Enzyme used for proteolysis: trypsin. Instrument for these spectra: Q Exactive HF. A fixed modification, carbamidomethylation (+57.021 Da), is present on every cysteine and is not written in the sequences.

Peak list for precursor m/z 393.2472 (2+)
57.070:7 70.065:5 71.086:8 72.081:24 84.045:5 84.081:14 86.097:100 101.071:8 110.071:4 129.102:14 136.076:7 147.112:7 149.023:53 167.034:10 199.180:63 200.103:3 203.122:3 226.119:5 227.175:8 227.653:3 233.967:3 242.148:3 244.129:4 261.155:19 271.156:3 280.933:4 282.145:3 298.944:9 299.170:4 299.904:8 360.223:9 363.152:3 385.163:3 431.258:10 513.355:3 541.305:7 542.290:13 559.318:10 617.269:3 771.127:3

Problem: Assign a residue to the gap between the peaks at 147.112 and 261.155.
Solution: The separation is 114.043, consistent with asparagine (N) at residue mass 114.043.

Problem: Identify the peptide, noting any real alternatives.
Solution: LIQAVNK (confidence 99%)

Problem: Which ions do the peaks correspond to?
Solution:
m/z 72.08: imm V
m/z 84.05: imm Q-17
m/z 84.08: imm K-17
m/z 86.10: imm L/I
m/z 101.07: imm Q
m/z 129.10: y1-18
m/z 147.11: y1
m/z 199.18: a2
m/z 200.10: internal QA
m/z 227.18: b2
m/z 242.15: internal IQ
m/z 244.13: y2-17
m/z 261.16: y2
m/z 299.17: internal QAV
m/z 360.22: y3
m/z 431.26: y4
m/z 542.29: y5-17
m/z 559.32: y5

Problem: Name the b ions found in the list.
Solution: b2.